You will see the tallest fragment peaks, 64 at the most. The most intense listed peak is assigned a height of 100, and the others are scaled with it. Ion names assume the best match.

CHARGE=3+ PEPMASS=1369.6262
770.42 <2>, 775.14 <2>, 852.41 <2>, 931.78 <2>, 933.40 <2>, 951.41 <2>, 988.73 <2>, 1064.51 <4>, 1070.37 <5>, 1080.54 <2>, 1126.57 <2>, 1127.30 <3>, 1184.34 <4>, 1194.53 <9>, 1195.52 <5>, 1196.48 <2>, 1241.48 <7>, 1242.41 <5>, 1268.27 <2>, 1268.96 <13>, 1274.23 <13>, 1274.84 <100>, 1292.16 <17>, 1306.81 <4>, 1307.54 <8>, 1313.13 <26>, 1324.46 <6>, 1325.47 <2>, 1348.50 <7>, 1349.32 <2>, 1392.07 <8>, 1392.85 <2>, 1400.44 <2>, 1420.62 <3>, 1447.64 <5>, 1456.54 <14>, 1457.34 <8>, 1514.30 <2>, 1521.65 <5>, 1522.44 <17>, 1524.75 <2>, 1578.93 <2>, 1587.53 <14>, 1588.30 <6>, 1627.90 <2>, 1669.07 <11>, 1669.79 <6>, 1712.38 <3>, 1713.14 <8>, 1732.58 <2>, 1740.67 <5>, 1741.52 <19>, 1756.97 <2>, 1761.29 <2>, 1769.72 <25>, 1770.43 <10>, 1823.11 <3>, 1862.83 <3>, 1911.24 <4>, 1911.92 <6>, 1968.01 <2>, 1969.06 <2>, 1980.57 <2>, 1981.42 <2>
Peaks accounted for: 770.42 (b8), 852.41 (y8), 951.41 (y9), 1064.51 (b10), 1080.54 (y10), 1127.30 (y20²⁺), 1194.53 (y11), 1268.96 (y34-H2O³⁺ or y34-NH3³⁺), 1274.84 (y34³⁺), 1292.16 (y23²⁺), 1307.54 (y12), 1313.13 (y35³⁺), 1324.46 (b12), 1325.47 (b12+i), 1420.62 (y13), 1456.54 (y26²⁺), 1514.30 (b27²⁺), 1522.44 (y27²⁺), 1524.75 (b14), 1587.53 (y28²⁺), 1669.07 (y29²⁺), 1741.52 (y31²⁺), 1769.72 (y32²⁺), 1823.11 (b32²⁺), 1862.83 (y33²⁺), 1968.01 (b18)
Top candidate: VADPWGGSYMMESLTNDIYDEALKLINEVEEMGGMAK 0.99
Mods: none
Precursor error: -2.5 ppm
From protein: methylmalonyl-CoA mutase (CGI_10009501, K1QE55)
Precursor neutral mass: 4105.857 Da

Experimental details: The sample is from Magallana gigas. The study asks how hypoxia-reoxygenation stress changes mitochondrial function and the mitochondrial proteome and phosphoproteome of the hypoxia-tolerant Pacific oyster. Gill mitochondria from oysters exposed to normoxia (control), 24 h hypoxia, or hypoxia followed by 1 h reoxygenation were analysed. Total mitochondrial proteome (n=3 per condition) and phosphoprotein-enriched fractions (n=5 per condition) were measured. Recorded for this sample: material: gill mitochondria. Cleavage enzyme: trypsin. Fragmentation was carried out by CID. The fragment scans are low resolution (about ±0.5 m/z).